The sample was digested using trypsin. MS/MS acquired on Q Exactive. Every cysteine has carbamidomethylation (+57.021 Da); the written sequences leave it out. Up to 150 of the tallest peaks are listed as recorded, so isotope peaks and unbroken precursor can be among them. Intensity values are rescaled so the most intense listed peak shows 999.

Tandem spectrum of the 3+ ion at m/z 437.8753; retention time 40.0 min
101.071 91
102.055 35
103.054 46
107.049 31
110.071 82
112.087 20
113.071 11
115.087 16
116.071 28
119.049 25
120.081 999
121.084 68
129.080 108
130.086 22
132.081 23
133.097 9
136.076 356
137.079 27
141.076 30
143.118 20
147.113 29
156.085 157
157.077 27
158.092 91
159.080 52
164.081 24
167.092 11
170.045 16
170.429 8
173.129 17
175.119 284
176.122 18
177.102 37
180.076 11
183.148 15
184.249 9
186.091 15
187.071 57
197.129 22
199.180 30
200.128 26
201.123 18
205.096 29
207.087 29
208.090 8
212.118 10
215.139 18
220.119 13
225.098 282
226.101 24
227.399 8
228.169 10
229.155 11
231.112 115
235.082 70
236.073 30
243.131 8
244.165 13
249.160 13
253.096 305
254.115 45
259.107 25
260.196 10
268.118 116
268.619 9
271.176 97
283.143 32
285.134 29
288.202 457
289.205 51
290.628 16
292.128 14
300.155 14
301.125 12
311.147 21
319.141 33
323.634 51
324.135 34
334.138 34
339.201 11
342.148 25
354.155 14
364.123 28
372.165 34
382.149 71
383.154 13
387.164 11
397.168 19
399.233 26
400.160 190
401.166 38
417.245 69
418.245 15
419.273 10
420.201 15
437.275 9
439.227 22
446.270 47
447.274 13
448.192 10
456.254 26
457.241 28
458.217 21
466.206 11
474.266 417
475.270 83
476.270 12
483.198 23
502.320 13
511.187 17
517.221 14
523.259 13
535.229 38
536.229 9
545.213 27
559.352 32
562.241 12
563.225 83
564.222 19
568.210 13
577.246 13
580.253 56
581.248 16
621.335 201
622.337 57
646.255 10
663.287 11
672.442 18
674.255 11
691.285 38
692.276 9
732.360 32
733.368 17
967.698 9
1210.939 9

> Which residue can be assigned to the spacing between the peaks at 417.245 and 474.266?
They sit 57.021 apart, and that matches glycine (G) (residue mass 57.021).

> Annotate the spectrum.
y1 +R at 175.119 | y2 +I at 288.202 | y3 +E at 417.245 | y4 +G at 474.266 | y5 +F at 621.335 | b2 +N(+0.98)H at 253.096 | b3 +F at 400.160 | b4 +Y at 563.225 | b5 +Q at 691.285 | b7²⁺ +FG at 448.192 | y1-NH3 at 158.092 | y2-NH3 at 271.176 | y3-H2O at 399.233 | y4-H2O at 456.254 | y4-NH3 at 457.241 | y6-NH3 at 732.360 | b2-H2O at 235.082 | b3-H2O at 382.149 | b4-H2O at 545.213 | b5-NH3 at 674.255 | a2 at 225.098 | a3 at 372.165 | a4 at 535.229 | a5 at 663.287 | internal-FG-CO at 177.102 | internal-GE at 187.071 | internal-FG at 205.096 | internal-HF at 285.134 | internal-YQ at 292.128 | internal-GEI at 300.155 | internal-FGE at 334.138 | imm(Q) at 101.071 | imm(E) at 102.055 | imm(H) at 110.071 | imm(R-NH3) at 112.087 | imm(F) at 120.081 | imm(Y) at 136.076 | imm(F) M+1 at 121.084 | imm(Y) M+1 at 137.079 | y1 M+1 at 176.122 | a2 M+1 at 226.101 | y2 M+1 at 289.205 | b3-H2O M+1 at 383.154 | b3 M+1 at 401.166 | y3 M+1 at 418.245 | y4 M+1 at 475.270 | y4 M+2 at 476.270 | a4 M+1 at 536.229 | y5 M+1 at 622.337 | y6-NH3 M+1 at 733.368

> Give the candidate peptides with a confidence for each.
N(+0.98)HFYQFGEIR 99%

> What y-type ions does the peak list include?
y1, y2, y3, y4 and y5.

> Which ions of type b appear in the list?
b2, b3, b4, b5 and b7.

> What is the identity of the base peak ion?
The signal at m/z 120.081 corresponds to imm(F), namely the immonium ion of phenylalanine.

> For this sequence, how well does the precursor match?
The expected m/z is 437.8754, making the error -0.2 ppm.